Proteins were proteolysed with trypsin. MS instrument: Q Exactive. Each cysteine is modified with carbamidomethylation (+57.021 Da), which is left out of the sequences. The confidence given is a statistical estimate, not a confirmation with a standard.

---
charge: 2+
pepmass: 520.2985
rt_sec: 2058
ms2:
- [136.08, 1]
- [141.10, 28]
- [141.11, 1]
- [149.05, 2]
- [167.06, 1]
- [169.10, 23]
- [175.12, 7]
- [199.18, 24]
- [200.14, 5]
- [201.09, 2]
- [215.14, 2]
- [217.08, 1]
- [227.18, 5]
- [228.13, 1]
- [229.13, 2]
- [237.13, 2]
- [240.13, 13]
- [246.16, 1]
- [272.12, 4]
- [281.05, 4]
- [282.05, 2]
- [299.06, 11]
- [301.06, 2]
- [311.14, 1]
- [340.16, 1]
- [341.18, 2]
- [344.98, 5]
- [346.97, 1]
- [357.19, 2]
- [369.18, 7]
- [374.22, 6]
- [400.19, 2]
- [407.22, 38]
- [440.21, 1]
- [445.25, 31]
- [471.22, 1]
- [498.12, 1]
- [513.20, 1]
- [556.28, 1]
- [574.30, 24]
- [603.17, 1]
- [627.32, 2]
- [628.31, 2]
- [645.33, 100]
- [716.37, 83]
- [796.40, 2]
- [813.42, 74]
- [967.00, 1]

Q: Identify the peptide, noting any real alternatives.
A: LLPAAEAQAR 0.99

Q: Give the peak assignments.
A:
y6: 645.33
y7: 716.37
y8: 813.42
y8++: 407.22
y4: 445.25
int PA-CO: 141.10
y5: 574.30
a2: 199.18
int PA: 169.10
int PAA: 240.13
y1: 175.12
int PAAE: 369.18
y3: 374.22
b2: 227.18
int AAE: 272.12
y6-NH3: 628.31
y3-NH3: 357.19
y2-NH3: 229.13
y8-NH3: 796.40
int AEAQ: 400.19
int AE: 201.09
y6-H2O: 627.32
y5-H2O: 556.28
y2: 246.16
int PAAEA: 440.21

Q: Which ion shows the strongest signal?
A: That's y6 at m/z 645.33, in other words the last 6 residues (AEAQAR), charge 1+.

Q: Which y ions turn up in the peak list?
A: y1, y2, y3, y4, y5, y6, y7 and y8.

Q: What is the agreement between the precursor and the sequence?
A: Theoretical m/z = 520.2984, thus error = +0.2 ppm.